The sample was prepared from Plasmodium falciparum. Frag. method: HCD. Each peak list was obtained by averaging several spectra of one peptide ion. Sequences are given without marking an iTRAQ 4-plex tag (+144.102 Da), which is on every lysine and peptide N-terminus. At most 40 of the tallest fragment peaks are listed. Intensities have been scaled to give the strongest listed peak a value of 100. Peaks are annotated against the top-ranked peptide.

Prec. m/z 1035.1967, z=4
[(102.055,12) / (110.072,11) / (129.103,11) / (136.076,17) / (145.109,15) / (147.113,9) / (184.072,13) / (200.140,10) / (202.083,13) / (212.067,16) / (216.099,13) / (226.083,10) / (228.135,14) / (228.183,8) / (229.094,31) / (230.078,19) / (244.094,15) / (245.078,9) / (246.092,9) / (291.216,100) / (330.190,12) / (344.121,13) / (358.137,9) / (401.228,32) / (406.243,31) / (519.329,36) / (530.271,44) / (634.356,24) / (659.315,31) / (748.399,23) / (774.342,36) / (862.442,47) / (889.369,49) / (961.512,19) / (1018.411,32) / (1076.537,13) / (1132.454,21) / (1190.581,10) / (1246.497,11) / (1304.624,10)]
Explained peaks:
y1 291.216
y2 406.243
y3 519.329
y4 634.356
y5 748.399
y6 862.442
y7 961.512
y8 1076.537
y9 1190.581
y10 1304.624
b3 330.190
b4 401.228
b5 530.271
b6 659.315
b7 774.342
b8 889.369
b9 1018.411
b10 1132.454
b11 1246.497
int NS-H2O 184.072
int NL-CO 200.140
int NS 202.083
int NT 216.099
int EN-H2O 226.083
int NL 228.135
int NN 229.094
int DN 230.078
int EN 244.094
int ED 245.078
int NM 246.092
int NND 344.121
int ENN 358.137
imm E 102.055
whole tag 145.109
Peptide call: GAGAEEDDENNSNLDNTNNENNINMNNDVNNDLDK - 99%
Calculated mass: 4136.7577 Da | Matched intensity: 92% | Cleavages seen: 19 of 34